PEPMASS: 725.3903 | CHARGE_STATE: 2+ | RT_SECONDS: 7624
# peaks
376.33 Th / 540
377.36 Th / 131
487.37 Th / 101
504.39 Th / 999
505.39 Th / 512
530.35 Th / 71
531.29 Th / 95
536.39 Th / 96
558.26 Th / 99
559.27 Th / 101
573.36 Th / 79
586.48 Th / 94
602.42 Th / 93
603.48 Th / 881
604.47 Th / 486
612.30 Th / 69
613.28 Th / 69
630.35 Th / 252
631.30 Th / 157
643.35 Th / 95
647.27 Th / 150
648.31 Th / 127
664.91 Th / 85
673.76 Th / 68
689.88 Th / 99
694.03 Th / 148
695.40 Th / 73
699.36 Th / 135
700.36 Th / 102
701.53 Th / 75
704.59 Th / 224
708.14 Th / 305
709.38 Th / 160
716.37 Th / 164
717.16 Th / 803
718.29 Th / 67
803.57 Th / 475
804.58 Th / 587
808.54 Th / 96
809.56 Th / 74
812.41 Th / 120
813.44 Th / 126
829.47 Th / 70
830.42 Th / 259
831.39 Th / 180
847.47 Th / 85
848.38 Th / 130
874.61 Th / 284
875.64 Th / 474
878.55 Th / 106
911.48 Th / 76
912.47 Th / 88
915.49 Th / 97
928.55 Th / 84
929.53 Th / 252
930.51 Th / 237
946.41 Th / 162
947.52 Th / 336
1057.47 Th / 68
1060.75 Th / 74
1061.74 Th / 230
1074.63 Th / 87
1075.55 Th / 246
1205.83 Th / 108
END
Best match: NMGSWASLVQK(tmt)
ID confidence: firm
Formula: C61[13C]4H105N16[15N]O18S
Calculated monoisotopic mass: 1448.7649 Da
Precursor mass error: +0.8 ppm
Explained intensity: 40%
Bond coverage: 6 of 10
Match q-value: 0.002
Organism: Homo sapiens
Peak identities: 376.33 = y1; 504.39 = y2; 603.48 = y3; 803.57 = y5; 874.61 = y6; 1060.75 = y7; 647.27 = b6; 847.47 = b8; 946.41 = b9; 1074.63 = b10; 487.37 = y2-17; 558.26 = b5-18; 559.27 = b5-17; 630.35 = b6-17; 829.47 = b8-18; 830.42 = b8-17; 928.55 = b9-18; 929.53 = b9-17; 1057.47 = b10-17; 377.36 = y1 isotope

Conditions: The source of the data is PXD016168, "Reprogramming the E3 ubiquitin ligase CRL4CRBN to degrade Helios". Sampled organism(s): Homo sapiens. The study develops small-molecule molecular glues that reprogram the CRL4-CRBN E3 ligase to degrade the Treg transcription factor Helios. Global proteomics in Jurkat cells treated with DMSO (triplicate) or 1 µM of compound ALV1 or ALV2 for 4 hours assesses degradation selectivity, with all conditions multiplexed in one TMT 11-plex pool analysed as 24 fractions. Conditions of this sample: run type: fraction series; strain: Jurkat; material: cells; health: T-cell acute lymphoblastic leukemia cell line; time: 4 hours; tmt channels: vehicle (DMSO) x3, ALV1 1 µM, ALV2 1 µM; fraction: 14. Peptides were generated by digestion with trypsin. Acquisition: CID on Orbitrap Fusion Lumos. Fragments were measured at unit resolution, so match them within 0.5 m/z.